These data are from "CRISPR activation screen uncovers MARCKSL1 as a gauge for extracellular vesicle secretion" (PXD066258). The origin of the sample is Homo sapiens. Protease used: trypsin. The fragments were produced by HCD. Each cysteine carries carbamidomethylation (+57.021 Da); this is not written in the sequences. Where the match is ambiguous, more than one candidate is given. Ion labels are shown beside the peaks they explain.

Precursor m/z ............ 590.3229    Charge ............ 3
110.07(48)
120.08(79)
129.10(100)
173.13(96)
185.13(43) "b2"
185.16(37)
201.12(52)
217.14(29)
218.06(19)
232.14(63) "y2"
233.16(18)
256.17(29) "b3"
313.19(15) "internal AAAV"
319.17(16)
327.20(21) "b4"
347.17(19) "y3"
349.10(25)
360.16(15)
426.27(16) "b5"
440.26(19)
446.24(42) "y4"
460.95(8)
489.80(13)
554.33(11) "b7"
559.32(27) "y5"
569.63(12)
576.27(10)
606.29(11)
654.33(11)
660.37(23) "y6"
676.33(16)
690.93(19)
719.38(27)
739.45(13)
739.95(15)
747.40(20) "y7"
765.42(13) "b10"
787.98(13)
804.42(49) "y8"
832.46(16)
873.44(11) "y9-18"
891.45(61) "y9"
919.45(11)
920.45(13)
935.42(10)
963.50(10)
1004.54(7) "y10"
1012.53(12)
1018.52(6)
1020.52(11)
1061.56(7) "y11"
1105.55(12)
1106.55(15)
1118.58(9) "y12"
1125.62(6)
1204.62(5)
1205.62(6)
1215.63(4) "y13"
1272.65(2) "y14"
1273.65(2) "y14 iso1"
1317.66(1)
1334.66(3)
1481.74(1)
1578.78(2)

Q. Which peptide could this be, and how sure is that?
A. LAAAVAGPGGLSGSTLVDGR
Assignment confidence: confident